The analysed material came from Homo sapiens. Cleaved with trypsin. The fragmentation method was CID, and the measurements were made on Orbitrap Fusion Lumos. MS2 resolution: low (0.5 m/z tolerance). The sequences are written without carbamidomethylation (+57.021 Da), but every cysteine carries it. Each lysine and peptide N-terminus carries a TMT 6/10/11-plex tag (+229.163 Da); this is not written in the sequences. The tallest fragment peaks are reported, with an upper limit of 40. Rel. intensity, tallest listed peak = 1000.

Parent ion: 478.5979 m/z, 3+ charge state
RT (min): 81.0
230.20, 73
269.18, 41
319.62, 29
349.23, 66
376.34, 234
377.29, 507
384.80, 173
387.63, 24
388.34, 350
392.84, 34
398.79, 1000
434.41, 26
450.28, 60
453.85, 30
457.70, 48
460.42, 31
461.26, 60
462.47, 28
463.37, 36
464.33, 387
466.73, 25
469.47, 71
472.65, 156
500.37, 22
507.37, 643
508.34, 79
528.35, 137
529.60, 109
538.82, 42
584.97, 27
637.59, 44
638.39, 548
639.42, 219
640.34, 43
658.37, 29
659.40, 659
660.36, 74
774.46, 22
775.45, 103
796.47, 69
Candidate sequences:
- ANLMHMMK (high, 99%)
Theoretical neutral mass: 1432.7759 Da | Precursor mass error: -2.8 ppm | Matched intensity: 74% | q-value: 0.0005 | Protein's organism: Homo sapiens | Observed mass: 1432.772 Da
Peak labels: y1 376.34, y4^2 388.34, b5^2 398.79, y5^2 453.85, b6^2 464.33, prec-H2O^3 472.65, a3 500.37, y2 507.37, y2+i 508.34, b3 528.35, y3 638.39, y3+i 639.42, b4 659.40, b4+i 660.36, y4 775.45, b5 796.47